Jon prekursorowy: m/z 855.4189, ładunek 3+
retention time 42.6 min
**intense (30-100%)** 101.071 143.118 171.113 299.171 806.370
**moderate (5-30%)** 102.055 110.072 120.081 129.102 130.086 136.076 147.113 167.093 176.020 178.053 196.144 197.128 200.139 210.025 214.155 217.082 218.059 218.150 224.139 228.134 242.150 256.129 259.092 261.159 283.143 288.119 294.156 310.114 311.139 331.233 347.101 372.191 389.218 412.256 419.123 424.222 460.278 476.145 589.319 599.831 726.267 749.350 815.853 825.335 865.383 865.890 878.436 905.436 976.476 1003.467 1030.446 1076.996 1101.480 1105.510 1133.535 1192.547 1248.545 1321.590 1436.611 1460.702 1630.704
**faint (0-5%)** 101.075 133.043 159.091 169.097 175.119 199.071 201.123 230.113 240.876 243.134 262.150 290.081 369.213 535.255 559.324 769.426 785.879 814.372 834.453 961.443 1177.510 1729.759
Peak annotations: y1 +K (147.113); y2 +A (218.150); y3 +L (331.233); y4 +E (460.278); y5 +E (589.319); y6 +C[Carbamidomethyl] (749.350); y7 +G (806.370); y8 +V (905.436); y9 +A (976.476); y10 +E (1105.510); y11 +S (1192.547); y12 +E (1321.590); y13 +D (1436.611); y14 +H[Carbamidomethyl] (1630.704); y14++ (815.853); y15 +V (1729.759); y15++ (865.383); y17++ +YL (1003.467); y18++ +F (1076.996); y19++ +L (1133.535); b2 +AV (171.113); b3 +Q (299.171); b4 +L (412.256); b5 +F (559.324); y1-H2O (129.102); y1-NH3 (130.086); y2-H2O (200.139); y2-NH3 (201.123); b13-H2O++ (785.879); a2 (143.118); int ES-H2O (199.071); int QL-CO (214.155); int ES (217.082); int GC[Carbamidomethyl] (218.059); int VQ (228.134); int QL (242.150); int EL (243.134); int EE (259.092); int LF (261.159); int FY-CO (283.143); int SEA (288.119); int C[Carbamidomethyl]E (290.081); int VH[Carbamidomethyl] (294.156); int H[Carbamidomethyl]D (310.114); int FY (311.139); int GC[Carbamidomethyl]E (347.101); int QLF (389.218); int C[Carbamidomethyl]EE (419.123); int LFY (424.222); int GC[Carbamidomethyl]EE (476.145); immonium Q (101.071); immonium E (102.055); immonium H (110.072); immonium F (120.081); immonium C(cam) (133.043); immonium Y (136.076); y15++ isotope (865.890)
Assignment: AVQLFYLVH[Carbamidomethyl]DESEAVGC[Carbamidomethyl]EELAK
Confidence in the match: 0.90
Other possibilities: none
Error: +3.3 ppm
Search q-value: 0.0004
Precursor neutral mass: 2563.235 Da

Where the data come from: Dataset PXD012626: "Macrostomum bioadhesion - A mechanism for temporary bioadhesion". Species sampled: Macrostomum lignano. The sample: strain: DV1; material: adhesive footprints. Digestion enzyme: trypsin. Acquisition: HCD on Q Exactive.